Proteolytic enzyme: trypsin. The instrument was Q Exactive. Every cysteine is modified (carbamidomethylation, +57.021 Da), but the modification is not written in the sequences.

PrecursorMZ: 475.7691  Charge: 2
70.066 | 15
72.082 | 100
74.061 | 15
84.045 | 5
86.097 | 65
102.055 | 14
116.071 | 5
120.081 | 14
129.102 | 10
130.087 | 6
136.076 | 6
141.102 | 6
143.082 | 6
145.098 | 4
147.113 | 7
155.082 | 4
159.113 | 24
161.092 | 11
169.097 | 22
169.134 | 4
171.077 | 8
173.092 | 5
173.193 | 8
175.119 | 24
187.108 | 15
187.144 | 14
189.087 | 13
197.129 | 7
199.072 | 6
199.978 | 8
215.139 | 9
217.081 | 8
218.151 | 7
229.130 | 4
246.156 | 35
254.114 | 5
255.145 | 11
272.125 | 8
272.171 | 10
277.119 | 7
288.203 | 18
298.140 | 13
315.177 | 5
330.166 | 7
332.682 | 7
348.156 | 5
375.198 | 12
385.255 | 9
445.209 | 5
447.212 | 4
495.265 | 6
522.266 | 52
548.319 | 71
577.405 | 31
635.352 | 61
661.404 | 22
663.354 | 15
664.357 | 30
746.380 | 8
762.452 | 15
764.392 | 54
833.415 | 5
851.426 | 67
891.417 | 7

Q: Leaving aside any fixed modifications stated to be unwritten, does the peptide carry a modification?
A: No, nothing to report.

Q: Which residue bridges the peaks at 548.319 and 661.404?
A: For a gap of 113.085, the match is leucine or isoleucine (L/I), with residue mass 113.084.

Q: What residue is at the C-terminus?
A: R = arginine.

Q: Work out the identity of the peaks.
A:
175.119: y1 +R
272.171: y2 +P
385.255: y3 +L
548.319: y4 +Y
661.404: y5 +I
762.452: y6 +T
189.087: b2 +TS
255.145: y2-NH3
171.077: b2-H2O
272.125: b3-H2O
74.061: a1
161.092: a2
70.066: P immonium
86.097: L/I immonium
136.076: Y immonium

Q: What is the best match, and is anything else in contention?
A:
1) TSTIYLPR [99%]
Probable co-eluting peptide: VSELFEAR/2 at m/z 475.75, with b2 187.108, y2 246.156, y3 375.198, y4 522.266, y5 635.352, y6 764.392, y7 851.426